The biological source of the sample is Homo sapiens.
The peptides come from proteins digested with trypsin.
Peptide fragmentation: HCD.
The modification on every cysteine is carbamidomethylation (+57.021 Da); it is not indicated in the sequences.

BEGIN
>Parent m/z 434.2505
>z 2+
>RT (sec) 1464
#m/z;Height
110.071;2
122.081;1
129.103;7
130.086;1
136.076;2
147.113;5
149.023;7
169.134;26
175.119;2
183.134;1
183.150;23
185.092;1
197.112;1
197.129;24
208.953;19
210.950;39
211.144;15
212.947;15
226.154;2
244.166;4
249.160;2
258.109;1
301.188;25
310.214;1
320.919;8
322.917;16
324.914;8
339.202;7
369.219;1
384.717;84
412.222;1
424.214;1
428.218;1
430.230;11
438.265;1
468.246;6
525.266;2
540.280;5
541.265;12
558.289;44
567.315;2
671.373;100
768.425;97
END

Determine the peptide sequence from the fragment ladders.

The precursor at m/z 434.2505, charge 2+, has a neutral mass of 866.486 Da.

y ions read from the C-terminal end; the starting point is water plus a proton (19.018):
y1 147.113: +128.095 = K
y2 244.166: +97.053 = P
y3 301.188: +57.022 = G
y4 430.230: +129.042 = E
y5 558.289: +128.059 = Q
y6 671.373: +113.084 = L/I
y7 768.425: +97.052 = P
Gap between the last y ion and the whole peptide (MH+): 99.07 = V

For the b series, read from the N-terminus and start from a proton (1.007):
b2 197.129: +196.122 = a gap that may be P + V (this step gives no order)
b3 310.214: +113.085 = L/I
b5 567.315: +257.101 = a gap that may be A + W, or C(+57.02) + P, or E + Q (this step gives no order)
Gap between the last b ion and the whole peptide (MH+, less water): 282.17 = a gap that this step does not resolve

For the matched peptide, VPLQEGPK, the calculated mass is 866.486 Da. The mass differences alone cannot distinguish L from I.

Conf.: confident, 99%
Fragment annotation:
ion	m/z
y1-H2O	129.103
y1-NH3	130.086
y1	147.113
a2	169.134
int(PL-CO)	183.150
b2	197.129
int(PL)	211.144
y2-H2O	226.154
y2	244.166
int(QE)	258.109
y3	301.188
b3	310.214
int(PLQ)	339.202
y7^2	384.717
y4-H2O	412.222
y4	430.230
int(PLQE)	468.246
int(PLQEG)	525.266
y5-H2O	540.280
y5-NH3	541.265
y5	558.289
b5	567.315
y6	671.373
y7	768.425